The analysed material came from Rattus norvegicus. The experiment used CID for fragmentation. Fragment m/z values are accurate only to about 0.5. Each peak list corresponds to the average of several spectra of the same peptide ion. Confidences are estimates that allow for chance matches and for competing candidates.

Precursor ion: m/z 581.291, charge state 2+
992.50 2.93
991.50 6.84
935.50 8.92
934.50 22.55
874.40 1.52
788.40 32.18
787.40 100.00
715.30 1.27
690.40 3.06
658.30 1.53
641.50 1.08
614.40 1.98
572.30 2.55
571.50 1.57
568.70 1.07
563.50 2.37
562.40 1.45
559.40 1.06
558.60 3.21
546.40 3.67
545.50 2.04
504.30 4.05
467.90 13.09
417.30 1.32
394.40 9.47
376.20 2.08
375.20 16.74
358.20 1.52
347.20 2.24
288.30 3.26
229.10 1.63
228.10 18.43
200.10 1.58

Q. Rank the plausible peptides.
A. LNM[Oxidation]PGELCIR (prob. 99%)

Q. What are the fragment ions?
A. 288.30: y2 +IR | 504.30: y4 +LC | 690.40: y6 +GE | 787.40: y7 +P | 394.40: y7^2+ | 934.50: y8 +M[Oxidation] | 467.90: y8^2+ | 228.10: b2 +LN | 375.20: b3 +M[Oxidation] | 658.30: b6 +PGE | 874.40: b8 +LC | 358.20: b3-NH3 | 347.20: a3 | 572.30: prec-H2O^2+ | 376.20: b3 13C | 788.40: y7 13C | 935.50: y8 13C

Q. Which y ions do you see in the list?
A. y2, y4, y6, y7 and y8.

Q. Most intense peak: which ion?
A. For m/z 787.40, the assignment is y7: the last 7 residues (PGELCIR), charge 1+.

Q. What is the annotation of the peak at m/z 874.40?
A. For m/z 874.40, the assignment is b8: the first 8 residues (LNMPGELC), charge 1+.